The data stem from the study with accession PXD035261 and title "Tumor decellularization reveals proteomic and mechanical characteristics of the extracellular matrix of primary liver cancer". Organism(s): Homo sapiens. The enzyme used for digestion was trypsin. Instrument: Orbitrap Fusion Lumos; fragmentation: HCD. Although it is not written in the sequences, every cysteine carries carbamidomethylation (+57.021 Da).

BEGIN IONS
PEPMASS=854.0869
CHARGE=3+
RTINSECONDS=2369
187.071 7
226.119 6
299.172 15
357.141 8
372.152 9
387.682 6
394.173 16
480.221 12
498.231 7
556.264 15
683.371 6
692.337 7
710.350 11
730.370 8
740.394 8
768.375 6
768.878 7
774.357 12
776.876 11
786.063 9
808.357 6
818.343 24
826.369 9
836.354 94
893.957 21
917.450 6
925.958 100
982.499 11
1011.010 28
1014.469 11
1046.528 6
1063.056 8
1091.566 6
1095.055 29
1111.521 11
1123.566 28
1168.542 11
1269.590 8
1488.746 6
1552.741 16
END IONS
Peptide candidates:
1) GEQGPAGLP[Oxidation]GKP[Oxidation]GLTGPP[Oxidation]GNM[Oxidation]GPQGPK - 35%
2) GEQGPAGLP[Oxidation]GKP[Oxidation]GLTGPP[Oxidation]GNMGPQGP[Oxidation]K - 20%
3) GEQGPAGLP[Oxidation]GKP[Oxidation]GLTGPP[Oxidation]GNMGP[Oxidation]QGPK - 10%
The fragments leave the site open.
Fragment matches, assuming the first: 187.071 -> b2, 226.119 -> int. PQ, 299.172 -> int. P[Oxidation]GK, 372.152 -> b4, 556.264 -> y11^2, 692.337 -> b8-H2O, 710.350 -> b8, 776.876 -> y16^2, 893.957 -> y19-CH4SO^2, 917.450 -> y19-NH3^2, 925.958 -> y19^2, 982.499 -> y20^2, 1011.010 -> y21^2, 1014.469 -> y10, 1046.528 -> y22^2, 1063.056 -> y23-CH4SO^2, 1091.566 -> y24-CH4SO^2, 1095.055 -> y23^2, 1111.521 -> y11, 1123.566 -> y24^2, 1168.542 -> y12, 1269.590 -> y13, 1488.746 -> y16-CH4SO, 1552.741 -> y16